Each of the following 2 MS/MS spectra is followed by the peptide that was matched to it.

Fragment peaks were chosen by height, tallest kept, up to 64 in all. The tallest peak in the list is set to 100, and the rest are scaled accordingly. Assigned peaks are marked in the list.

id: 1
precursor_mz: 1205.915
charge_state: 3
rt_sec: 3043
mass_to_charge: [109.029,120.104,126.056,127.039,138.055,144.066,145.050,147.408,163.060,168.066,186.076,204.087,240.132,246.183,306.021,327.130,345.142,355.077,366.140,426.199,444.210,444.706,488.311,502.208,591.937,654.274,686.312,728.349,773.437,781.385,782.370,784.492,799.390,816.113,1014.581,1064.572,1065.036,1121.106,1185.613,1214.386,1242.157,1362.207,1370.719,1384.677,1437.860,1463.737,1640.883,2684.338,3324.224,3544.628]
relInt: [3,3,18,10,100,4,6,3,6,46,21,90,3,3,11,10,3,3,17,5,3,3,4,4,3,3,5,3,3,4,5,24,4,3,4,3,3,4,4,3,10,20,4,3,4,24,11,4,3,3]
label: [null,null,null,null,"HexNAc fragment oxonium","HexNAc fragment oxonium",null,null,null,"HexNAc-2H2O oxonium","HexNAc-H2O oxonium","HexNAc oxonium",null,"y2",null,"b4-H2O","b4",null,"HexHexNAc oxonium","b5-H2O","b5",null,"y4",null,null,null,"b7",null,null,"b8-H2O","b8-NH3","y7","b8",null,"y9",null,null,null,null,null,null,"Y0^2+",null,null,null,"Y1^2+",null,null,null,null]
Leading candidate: ADGTVNQIEGEATPVN(+892.32)LTEPAKLEVK
Posterior probability: 90%
Explained intensity: 73%; Neutral mass: 3614.723 Da

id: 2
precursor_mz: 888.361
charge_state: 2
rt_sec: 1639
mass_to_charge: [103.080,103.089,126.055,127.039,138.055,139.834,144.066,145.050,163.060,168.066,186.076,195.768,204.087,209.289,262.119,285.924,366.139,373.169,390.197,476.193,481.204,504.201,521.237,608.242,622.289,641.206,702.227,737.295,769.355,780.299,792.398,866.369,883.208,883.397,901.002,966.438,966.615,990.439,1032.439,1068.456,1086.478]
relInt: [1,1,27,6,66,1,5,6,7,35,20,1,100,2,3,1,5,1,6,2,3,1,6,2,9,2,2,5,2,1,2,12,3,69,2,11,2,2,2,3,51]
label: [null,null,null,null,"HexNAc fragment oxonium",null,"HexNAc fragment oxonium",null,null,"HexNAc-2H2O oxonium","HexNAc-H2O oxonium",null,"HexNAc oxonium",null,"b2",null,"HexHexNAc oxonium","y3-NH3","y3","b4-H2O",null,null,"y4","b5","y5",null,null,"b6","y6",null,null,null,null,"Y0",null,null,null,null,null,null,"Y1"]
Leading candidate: N(+892.32)FTMNEK
Posterior probability: 90%
Explained intensity: 79%; Neutral mass: 1774.707 Da

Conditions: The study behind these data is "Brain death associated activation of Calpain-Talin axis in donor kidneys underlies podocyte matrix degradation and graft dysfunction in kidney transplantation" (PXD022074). The material is from Homo sapiens. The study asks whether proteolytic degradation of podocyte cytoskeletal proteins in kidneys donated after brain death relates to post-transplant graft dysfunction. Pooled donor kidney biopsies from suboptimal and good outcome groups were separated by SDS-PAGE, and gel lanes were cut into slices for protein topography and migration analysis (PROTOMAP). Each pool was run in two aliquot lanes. The digest was prepared with trypsin. For these measurements the instrument was Q Exactive HF.